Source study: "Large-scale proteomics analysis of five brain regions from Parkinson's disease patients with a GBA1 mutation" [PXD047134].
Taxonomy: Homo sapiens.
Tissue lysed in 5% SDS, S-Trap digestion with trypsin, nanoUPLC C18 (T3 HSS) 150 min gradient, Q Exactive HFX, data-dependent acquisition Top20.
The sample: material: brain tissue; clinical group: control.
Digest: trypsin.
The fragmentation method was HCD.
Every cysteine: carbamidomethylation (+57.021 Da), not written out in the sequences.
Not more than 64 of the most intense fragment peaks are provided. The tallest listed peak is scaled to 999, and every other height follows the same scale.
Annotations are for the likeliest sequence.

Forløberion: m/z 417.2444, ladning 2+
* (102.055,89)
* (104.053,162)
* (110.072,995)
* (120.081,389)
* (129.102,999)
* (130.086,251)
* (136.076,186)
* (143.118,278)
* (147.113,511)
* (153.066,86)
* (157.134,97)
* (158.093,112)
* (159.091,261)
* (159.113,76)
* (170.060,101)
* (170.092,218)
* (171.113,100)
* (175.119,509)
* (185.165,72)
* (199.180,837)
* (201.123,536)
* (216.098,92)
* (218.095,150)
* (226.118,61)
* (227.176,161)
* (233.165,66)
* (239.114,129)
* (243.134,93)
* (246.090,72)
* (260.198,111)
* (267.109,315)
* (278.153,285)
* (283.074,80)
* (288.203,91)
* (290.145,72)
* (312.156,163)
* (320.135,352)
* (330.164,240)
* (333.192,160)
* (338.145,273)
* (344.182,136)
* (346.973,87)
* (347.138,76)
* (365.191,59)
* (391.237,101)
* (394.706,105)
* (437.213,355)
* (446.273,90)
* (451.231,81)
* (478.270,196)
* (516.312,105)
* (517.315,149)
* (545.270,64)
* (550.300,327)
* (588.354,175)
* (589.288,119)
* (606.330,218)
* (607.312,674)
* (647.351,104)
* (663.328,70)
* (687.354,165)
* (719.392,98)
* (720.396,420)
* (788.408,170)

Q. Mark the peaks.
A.
- 147.113: y_1 +K
- 278.153: y_2 +M
- 391.237: y_3 +L
- 478.270: y_4 +S
- 607.312: y_5 +E
- 720.396: y_6 +L
- 227.176: b_2 +LL
- 129.102: y_1-H2O
- 130.086: y_1-NH3
- 199.180: a_2
- 312.156: LES-H2O internal
- 330.164: LES internal
- 102.055: imm. E
- 104.053: imm. M

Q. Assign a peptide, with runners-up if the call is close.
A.
1) LLESLMK, probability 0.99
Likely also present: HEAIKDSVTHLFDR/4 at m/z 417.72, with y_1 175.119, b_2 267.109, y_2 290.145, b_3 338.145, y_3 437.213, b_4 451.231, y_4 550.300, y_5 687.354, y_6 788.408